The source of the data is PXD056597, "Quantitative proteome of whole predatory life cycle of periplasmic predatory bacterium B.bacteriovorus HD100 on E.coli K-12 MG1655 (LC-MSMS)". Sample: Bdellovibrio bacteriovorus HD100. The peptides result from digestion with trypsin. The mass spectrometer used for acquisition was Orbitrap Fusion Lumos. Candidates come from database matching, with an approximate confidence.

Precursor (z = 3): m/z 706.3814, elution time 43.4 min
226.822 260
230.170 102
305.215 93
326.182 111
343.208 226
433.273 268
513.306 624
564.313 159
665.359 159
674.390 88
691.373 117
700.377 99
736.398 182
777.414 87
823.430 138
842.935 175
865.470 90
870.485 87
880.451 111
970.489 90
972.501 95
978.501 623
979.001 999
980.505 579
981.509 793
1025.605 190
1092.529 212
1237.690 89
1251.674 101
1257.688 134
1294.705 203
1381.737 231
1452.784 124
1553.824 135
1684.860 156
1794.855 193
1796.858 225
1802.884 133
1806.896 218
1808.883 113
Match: (tmtpro)-QMTASGPDYSK(tmtpro)PAR
Probability: 0.99
Molecular formula: C79[13C]14H151N21[15N]4O28S; Calculated monoisotopic mass: 2116.1232 Da; Share of listed intensity explained: 44%; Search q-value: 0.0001; Species: Bdellovibrio bacteriovorus; Neutral mass: 2116.122 Da
Ions assigned: y6++ at 513.31, b1 at 433.27, y10 at 1381.74, y3 at 343.21, b8 at 1092.53, y9 at 1294.71, y6 at 1025.61, b4 at 736.40, y13++ at 842.94, b3 at 665.36, b2 at 564.31, y13 at 1684.86, b5 at 823.43, y12 at 1553.82, y11 at 1452.78, y10++ at 691.37, b6 at 880.45, y3-NH3 at 326.18, precursor-H2O+++ at 700.38, whole tag at 305.22, y8 at 1237.69, y12++ at 777.41